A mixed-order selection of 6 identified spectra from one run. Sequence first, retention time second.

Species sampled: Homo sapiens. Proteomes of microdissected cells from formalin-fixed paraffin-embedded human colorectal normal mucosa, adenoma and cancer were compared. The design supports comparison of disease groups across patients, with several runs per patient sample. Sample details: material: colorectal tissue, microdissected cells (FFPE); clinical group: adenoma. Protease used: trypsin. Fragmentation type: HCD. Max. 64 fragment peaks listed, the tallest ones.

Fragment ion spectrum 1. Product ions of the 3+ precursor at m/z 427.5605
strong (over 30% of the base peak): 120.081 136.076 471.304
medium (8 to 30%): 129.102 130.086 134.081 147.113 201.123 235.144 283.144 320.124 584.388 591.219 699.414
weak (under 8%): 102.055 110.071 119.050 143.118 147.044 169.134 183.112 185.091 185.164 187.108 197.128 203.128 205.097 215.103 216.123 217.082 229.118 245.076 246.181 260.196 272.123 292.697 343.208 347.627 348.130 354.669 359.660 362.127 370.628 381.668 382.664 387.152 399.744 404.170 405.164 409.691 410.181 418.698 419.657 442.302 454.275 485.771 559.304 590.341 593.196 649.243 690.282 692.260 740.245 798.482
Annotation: 147.113 y1 +K, 471.304 y4 +PRA, 584.388 y5 +I, 292.697 y5++, 699.414 y6 +D, 798.482 y7 +V, 399.744 y7++, 485.771 y9++ +GD, 559.304 y10++ +F, 129.102 y1-H2O, 130.086 y1-NH3, 201.123 y2-NH3, 454.275 y4-NH3, 283.144 a2, 187.108 internal-DV-CO, 205.097 internal-FG, 215.103 internal-DV, 229.118 internal-DI, 272.123 internal-GDV, 320.124 internal-FGD, 387.152 internal-GDVD, 120.081 imm(F), 136.076 imm(Y)
Interpretation: YFGDVDIPRAK
Chance of being right: 99%
Recorded at 101.1 min

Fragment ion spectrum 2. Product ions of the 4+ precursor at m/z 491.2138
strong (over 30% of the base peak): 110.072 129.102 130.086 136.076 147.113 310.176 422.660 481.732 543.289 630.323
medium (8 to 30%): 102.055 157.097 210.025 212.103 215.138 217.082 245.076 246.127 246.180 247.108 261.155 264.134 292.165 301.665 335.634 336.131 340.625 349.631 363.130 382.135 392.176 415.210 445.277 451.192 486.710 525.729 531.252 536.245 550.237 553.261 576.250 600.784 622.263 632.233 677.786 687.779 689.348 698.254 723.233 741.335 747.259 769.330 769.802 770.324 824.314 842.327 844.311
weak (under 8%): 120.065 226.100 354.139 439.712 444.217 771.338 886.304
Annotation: 147.113 y1 +K, 310.176 y2 +Y, 553.261 y4 +QD, 769.330 y6 +TD, 525.729 y9++ +GSH, 576.250 y10++ +T, 550.237 y14+++, 622.263 y16+++ +SE, 451.192 b4, 226.100 b4++, 698.254 b6 +SC[Carbamidomethyl], 349.631 b6++, 129.102 y1-H2O, 130.086 y1-NH3, 292.165 y2-H2O, 340.625 b6-H2O++, 157.097 a2, 486.710 parent-H2O++++, 215.138 internal-IT, 217.082 internal-SE, 336.131 internal-SEH-H2O, 354.139 internal-SEH, 102.055 imm(E), 110.072 imm(H), 136.076 imm(Y)
Interpretation: PSEHSC[Carbamidomethyl]ITGSHTDQDYK
Chance of being right: 99%
Recorded at 37.9 min

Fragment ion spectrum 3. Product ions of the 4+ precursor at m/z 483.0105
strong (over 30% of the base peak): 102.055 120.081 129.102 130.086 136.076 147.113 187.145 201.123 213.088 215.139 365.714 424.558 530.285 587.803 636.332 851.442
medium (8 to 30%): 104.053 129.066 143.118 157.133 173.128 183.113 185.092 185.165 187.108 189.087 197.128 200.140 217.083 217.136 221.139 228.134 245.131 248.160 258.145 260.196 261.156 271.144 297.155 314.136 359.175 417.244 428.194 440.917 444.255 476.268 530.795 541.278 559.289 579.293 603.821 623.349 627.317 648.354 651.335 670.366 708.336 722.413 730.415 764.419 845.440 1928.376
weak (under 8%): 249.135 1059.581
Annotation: 147.113 y1 +K, 261.156 y2 +N, 730.415 y6, 365.714 y6++, 845.440 y7 +D, 1059.581 y9 +TI, 530.285 y9++, 587.803 y10++ +D, 636.332 y11++ +P, 424.558 y11+++, 245.131 b2 +MI, 359.175 b3 +N, 559.289 b5 +LS, 129.102 y1-H2O, 130.086 y1-NH3, 579.293 y10-NH3++, 627.317 y11-H2O++, 541.278 b5-H2O, 217.136 a2, 314.136 internal-PDT, 102.055 imm(E), 104.053 imm(M)
Interpretation: MINLSVPDTIDERAINK
Chance of being right: 99%
Recorded at 146.7 min

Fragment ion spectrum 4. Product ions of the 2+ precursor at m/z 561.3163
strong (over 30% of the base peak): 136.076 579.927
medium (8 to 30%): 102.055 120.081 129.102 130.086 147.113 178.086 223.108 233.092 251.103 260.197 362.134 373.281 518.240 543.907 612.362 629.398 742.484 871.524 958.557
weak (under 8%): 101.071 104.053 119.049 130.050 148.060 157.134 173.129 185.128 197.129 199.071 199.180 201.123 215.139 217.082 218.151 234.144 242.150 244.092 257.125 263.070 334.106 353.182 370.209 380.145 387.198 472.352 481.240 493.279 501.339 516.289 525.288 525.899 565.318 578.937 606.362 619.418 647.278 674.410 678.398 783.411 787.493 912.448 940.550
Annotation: 147.113 y1 +K, 260.197 y2 +L, 373.281 y3 +L, 501.339 y4 +Q, 629.398 y5 +Q, 742.484 y6 +I, 871.524 y7 +E, 958.557 y8 +S, 251.103 b2 +YS, 380.145 b3 +E, 129.102 y1-H2O, 130.086 y1-NH3, 940.550 y8-H2O, 233.092 b2-H2O, 362.134 b3-H2O, 223.108 a2, 199.071 internal-SE-H2O, 217.082 internal-SE, 242.150 internal-IQ, 257.125 internal-QQ, 370.209 internal-IQQ, 101.071 imm(Q), 102.055 imm(E), 136.076 imm(Y)
Interpretation: YSEIQQLLK
Chance of being right: 99%
Probable co-eluting peptide: LRLNDGNEYLFQAK, charge 3, m/z 560.96; its peaks: 218.151 y2, 493.279 y4, 606.362 y5, 783.411 b7, 912.448 b8
Recorded at 119.9 min

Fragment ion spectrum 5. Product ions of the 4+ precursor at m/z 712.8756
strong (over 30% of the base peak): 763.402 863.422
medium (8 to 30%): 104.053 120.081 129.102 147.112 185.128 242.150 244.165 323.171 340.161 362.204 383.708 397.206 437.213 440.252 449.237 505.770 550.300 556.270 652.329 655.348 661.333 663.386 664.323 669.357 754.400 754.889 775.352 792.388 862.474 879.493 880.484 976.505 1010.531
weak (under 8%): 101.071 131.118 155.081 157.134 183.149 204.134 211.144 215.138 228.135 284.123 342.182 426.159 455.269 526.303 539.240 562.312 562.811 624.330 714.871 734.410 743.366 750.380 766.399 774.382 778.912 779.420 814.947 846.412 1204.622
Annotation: 147.112 y1 +K, 204.134 y2 +G, 362.204 y4 +GT, 449.237 y5 +S, 664.323 y7 +SQ, 792.388 y8 +Q, 863.422 y9 +A, 976.505 y10 +I, 714.871 y14++, 763.402 y15++ +P, 242.150 b2 +IQ, 556.270 b5 +ENA, 669.357 b6 +L, 766.399 b7 +P, 879.493 b8 +L, 1010.531 b9 +M, 129.102 y1-H2O, 774.382 y8-H2O, 775.352 y8-NH3, 754.400 y15-H2O++, 754.889 y15-NH3++, 539.240 b5-NH3, 652.329 b6-NH3, 862.474 b8-NH3, 157.134 internal-AL-CO, 183.149 internal-LP-CO, 185.128 internal-AL, 211.144 internal-LP, 228.135 internal-NL, 323.171 internal-PPQ, 340.161 internal-PQN, 342.182 internal-PLM, 437.213 internal-PPQN, 455.269 internal-LPLM, 526.303 internal-PLMLA, 550.300 internal-PPQNL, 655.348 internal-PLMLAE, 663.386 internal-PPQNLI, 101.071 imm(Q), 104.053 imm(M)
Interpretation: IQENALPLMLAEPPQNLIAQSQSGTGK
Chance of being right: 99%
Recorded at 209.1 min

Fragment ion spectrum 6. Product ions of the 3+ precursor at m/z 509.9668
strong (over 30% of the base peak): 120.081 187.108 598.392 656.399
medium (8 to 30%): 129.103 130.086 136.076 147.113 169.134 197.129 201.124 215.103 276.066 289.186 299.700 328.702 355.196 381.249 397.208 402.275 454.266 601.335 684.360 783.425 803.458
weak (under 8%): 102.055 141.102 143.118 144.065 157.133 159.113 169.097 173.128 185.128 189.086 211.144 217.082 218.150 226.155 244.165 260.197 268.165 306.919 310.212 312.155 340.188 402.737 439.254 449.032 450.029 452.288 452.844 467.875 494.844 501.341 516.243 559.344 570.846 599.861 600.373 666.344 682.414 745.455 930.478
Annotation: 147.113 y1 +K, 218.150 y2 +A, 289.186 y3 +A, 402.275 y4 +L, 501.341 y5 +V, 598.392 y6 +P, 299.700 y6++, 745.455 y7 +F, 599.861 y11++, 656.399 y12++ +L, 217.082 b2 +DT, 684.360 b6, 783.425 b7 +V, 129.103 y1-H2O, 130.086 y1-NH3, 201.124 y2-NH3, 312.155 b3-H2O, 666.344 b6-H2O, 189.086 a2, 157.133 internal-LA-CO, 169.134 internal-PV-CO, 185.128 internal-LA, 197.129 internal-PV, 211.144 internal-LP, 226.155 internal-PK, 310.212 internal-PVL, 355.196 internal-PKE, 381.249 internal-PVLA, 452.288 internal-PVLAA, 454.266 internal-PKEV, 601.335 internal-PKEVF, 102.055 imm(E), 120.081 imm(F)
Interpretation: DTLPKEVFPVLAAK
Chance of being right: 99%
Recorded at 155.2 min